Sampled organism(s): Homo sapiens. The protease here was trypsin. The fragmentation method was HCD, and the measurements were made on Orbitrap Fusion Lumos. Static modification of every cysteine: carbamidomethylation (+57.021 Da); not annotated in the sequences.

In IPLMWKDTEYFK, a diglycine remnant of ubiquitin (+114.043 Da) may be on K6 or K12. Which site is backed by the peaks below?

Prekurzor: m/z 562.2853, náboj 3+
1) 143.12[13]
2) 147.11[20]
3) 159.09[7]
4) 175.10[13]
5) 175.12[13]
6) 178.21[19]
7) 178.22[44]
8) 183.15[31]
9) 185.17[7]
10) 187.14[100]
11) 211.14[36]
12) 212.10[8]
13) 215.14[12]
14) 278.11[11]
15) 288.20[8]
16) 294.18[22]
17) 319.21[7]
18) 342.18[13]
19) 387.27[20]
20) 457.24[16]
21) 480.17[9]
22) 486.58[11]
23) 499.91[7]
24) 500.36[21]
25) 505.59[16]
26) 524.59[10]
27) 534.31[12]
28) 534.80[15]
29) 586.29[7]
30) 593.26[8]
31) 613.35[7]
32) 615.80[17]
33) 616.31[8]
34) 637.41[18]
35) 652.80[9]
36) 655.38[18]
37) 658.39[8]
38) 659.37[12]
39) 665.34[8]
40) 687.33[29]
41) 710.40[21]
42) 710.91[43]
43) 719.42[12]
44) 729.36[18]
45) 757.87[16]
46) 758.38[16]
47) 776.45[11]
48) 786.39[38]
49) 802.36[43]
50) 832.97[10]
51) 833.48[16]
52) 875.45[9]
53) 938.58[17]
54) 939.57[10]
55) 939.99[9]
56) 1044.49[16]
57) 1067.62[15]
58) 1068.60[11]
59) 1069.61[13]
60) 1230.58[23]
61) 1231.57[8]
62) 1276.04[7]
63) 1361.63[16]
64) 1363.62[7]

y2+ at 294.18, y5+ at 687.33 and y6+ at 802.36: consistent with K6, not with K12. So it is K6: IPLMWK(gg)DTEYFK.

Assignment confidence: 99%
Peak identities: y1+ = 147.11; y2+ = 294.18; y3+ = 457.24; y4+ = 586.29; y5+ = 687.33; y6+ = 802.36; y7+ = 1044.49; y8+ = 1230.58; y8++ = 615.80; y9+ = 1361.63; y11++ = 786.39; y11+++ = 524.59; b2+ = 211.14; a2+ = 183.15; imm. W = 159.09